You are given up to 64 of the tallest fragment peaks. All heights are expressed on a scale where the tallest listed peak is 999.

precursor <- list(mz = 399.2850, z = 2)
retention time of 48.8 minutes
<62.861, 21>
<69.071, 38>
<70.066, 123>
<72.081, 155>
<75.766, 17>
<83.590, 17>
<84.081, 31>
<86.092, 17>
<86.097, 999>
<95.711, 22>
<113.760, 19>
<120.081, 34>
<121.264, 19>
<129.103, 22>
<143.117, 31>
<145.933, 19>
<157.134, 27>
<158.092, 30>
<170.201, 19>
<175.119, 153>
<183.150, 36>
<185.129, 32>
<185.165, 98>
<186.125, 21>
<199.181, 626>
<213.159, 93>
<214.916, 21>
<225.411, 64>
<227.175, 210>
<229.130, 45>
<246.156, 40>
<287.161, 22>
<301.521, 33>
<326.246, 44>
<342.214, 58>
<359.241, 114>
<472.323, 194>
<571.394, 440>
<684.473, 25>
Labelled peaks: {"y1": 175.119, "y2": 246.156, "y3": 359.241, "y4": 472.323, "y5": 571.394, "y6": 684.473, "b2": 227.175, "b3": 326.246, "y1-NH3": 158.092, "y2-NH3": 229.130, "y3-NH3": 342.214, "a2": 199.181, "int. LA-CO": 157.134, "int. LA": 185.129, "int. IV-CO": 185.165, "int. IV": 213.159, "Imm-V": 72.081, "Imm-L/I": 86.097}
Hits:
* LIVLLAR (0.65)
* LLVLLAR (0.30)
I/L variants: identical fragment masses.

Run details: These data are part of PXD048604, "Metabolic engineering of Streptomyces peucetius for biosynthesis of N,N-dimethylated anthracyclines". Sample from Streptomyces peucetius subsp. caesius. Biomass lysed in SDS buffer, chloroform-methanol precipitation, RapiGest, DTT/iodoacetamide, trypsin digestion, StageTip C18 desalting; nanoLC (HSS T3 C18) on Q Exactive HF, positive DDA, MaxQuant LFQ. enzyme=trypsin. For these measurements the instrument was Q Exactive HF and fragmentation was done by HCD.